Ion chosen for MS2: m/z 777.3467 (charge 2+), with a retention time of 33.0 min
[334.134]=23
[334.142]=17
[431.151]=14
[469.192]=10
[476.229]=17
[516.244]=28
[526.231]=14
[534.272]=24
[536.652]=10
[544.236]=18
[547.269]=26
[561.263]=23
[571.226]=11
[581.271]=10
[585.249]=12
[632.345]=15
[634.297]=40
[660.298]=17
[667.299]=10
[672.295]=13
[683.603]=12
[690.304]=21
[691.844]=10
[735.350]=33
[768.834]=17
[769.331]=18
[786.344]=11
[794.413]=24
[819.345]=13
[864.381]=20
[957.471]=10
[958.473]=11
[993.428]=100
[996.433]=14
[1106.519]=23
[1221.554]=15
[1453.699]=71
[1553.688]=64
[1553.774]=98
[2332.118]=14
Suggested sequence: FGENIEETSAAEEK (0.99)
Modified residues: none; Elemental formula: C65H100N16O28; Calculated monoisotopic mass: 1552.6893 Da; Precursor error: -6.7 ppm; Bonds covered: 8 of 13; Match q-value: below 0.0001; Species: Bos taurus; Order not fixed by the main ion series: F1-E3, A11-K14
Peak identities:
334.142: b3
431.151: b4-NH3
476.229: y4
544.236: b5-NH3
547.269: y5
561.263: b5
634.297: y6
672.295: b6-H2O
690.304: b6
735.350: y7
768.834: p-NH3(2+)
769.331: p-NH3(2+) iso1
819.345: b7
864.381: y8
993.428: y9
1106.519: y10
1553.688: p

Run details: Taxonomy: Bos taurus. The study compares the proteome of bovine embryos developed in vivo (recovered from superovulated, inseminated donors) with embryos produced in vitro, to assess the maternal contribution to early development. Pools of 4 grade-1 embryos at five stages (4-6 cell, 8-12 cell, morula, compact morula, blastocyst) were analysed by label-free quantitative nanoLC-MS/MS, with 3-4 pools per origin and stage. The sample: material: pool of 4 embryos; time: 4-6 cell stage. For digestion, trypsin was used. Tandem mass spectra were obtained on timsTOF.